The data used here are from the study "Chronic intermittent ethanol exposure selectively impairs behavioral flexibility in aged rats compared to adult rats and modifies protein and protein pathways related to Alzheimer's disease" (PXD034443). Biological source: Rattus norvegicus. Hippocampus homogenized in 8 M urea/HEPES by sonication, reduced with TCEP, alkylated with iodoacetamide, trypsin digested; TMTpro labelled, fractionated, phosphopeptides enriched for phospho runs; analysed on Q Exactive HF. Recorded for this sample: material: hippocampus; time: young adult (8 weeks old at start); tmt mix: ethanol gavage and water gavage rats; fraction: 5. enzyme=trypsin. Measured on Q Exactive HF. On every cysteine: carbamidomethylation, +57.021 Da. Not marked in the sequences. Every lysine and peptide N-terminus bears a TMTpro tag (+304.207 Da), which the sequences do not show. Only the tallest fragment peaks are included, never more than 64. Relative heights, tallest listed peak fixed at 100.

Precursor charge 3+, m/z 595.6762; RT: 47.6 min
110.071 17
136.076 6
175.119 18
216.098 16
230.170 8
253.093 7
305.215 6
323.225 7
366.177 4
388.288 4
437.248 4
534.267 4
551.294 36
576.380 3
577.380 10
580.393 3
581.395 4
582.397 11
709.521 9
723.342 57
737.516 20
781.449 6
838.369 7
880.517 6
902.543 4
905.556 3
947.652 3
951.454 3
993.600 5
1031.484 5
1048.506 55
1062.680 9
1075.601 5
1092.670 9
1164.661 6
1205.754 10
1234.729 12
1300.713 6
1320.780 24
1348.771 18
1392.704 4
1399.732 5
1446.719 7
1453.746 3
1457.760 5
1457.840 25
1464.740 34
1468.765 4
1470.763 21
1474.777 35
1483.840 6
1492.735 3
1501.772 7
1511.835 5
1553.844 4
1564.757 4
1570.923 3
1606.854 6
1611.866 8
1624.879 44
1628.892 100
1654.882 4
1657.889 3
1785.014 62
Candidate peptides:
  KPIDGDNYVR, near certain
Modified residues: only the fixed ones
Formula: C67[13C]14H131N17[15N]4O23
Calculated monoisotopic mass: 1784.0078 Da
Bonds covered: 8 of 9
Measured neutral mass: 1784.007 Da
Stretches of unproven order: G5-D6
Interpreted peaks: 136.076: Imm-Y, 175.119: y1, 305.215: whole tag, 437.248: y3, 534.267: y4-NH3, 551.294: y4, 709.521: a1, 723.342: y6, 737.516: b1, 838.369: y7, 947.652: b3, 951.454: y8, 1031.484: y9-NH3, 1048.506: y9, 1062.680: b4, 1234.729: b6, 1320.780: a7, 1348.771: b7, 1483.840: a8, 1511.835: b8, 1785.014: prec